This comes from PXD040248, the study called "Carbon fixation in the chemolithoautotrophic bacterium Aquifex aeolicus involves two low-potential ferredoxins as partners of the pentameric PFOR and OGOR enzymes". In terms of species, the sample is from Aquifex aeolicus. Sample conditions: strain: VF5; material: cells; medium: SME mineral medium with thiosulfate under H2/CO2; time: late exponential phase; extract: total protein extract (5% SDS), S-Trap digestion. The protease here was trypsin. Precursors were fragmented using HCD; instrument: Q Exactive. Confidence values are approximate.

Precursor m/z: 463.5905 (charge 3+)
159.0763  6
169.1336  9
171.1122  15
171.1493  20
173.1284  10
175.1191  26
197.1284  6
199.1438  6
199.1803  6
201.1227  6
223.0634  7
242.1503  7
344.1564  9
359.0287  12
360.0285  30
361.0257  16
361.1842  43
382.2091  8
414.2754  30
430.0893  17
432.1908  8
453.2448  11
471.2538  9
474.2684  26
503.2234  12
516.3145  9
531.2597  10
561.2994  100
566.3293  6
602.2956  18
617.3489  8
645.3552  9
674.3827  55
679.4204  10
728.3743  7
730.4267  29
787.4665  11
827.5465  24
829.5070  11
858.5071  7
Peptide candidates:
- VAAMSAAILSLGER 99%
PTMs: none
Formula: C59H105N17O19S
Mass error: +0.2 ppm
Share of listed intensity explained: 54%
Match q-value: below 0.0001
Measured neutral mass: 1387.750 Da
Order taken from the database: M4-A6, G12-E13
Interpreted peaks:
m/z 159.0763: SA internal
m/z 171.1122: b2
m/z 173.1284: LS-CO internal
m/z 175.1191: y1
m/z 201.1227: LS internal
m/z 242.1503: b3
m/z 344.1564: y3-NH3
m/z 361.1842: y3
m/z 474.2684: y4
m/z 531.2597: b6
m/z 561.2994: y5
m/z 602.2956: b7
m/z 645.3552: y13++
m/z 674.3827: y6
m/z 787.4665: y7
m/z 858.5071: y8